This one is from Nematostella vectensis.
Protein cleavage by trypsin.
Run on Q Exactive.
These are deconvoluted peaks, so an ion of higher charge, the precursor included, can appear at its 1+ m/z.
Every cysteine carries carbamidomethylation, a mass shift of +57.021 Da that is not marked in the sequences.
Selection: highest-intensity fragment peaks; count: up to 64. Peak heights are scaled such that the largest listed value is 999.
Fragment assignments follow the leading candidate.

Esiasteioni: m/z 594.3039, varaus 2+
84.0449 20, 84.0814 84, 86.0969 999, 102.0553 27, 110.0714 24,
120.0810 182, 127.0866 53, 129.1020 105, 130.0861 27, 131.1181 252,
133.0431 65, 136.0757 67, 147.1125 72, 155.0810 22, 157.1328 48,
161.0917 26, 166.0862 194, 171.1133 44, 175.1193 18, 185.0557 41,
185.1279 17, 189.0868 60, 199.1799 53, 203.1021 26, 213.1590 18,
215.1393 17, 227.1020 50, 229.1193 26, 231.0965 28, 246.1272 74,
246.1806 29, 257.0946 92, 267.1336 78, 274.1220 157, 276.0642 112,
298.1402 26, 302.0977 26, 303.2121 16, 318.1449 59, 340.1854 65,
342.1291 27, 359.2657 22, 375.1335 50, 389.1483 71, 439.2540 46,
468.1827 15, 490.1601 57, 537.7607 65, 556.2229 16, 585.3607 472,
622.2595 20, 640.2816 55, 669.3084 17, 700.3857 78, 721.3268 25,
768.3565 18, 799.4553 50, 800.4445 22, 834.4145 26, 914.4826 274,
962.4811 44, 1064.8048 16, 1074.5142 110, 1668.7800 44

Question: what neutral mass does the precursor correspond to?
The m/z less the proton mass (1.00728), all multiplied by 2, is 1186.593 Da.

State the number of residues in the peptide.
Length: 10 residues.

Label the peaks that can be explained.
* 84.04 = E-H2O immonium
* 84.08 = K-NH3 immonium
* 86.10 = L/I immonium
* 102.06 = E immonium
* 129.10 = y1-H2O
* 130.09 = y1-NH3
* 133.04 = C(cam) immonium
* 147.11 = y1
* 213.16 = internal LV
* 227.10 = internal PE
* 246.13 = a2
* 246.18 = y2
* 274.12 = b2
* 276.06 = internal CD
* 340.19 = internal PEL
* 342.13 = internal DPE
* 359.27 = y3
* 375.13 = internal CDV
* 389.15 = b3
* 439.25 = internal PELV
* 490.16 = internal CDVD
* 537.76 = y9^2+
* 585.36 = y5
* 700.39 = y6
* 799.46 = y7
* 914.48 = y8
* 1074.51 = y9

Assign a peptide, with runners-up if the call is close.
ICDVDPELVK (0.99)

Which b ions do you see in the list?
b2 and b3.

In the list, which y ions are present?
y1, y2, y3, y5, y6, y7, y8 and y9.

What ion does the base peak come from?
The peak at m/z 86.0969 comes from L/I immonium, that is, the immonium ion of leucine or isoleucine.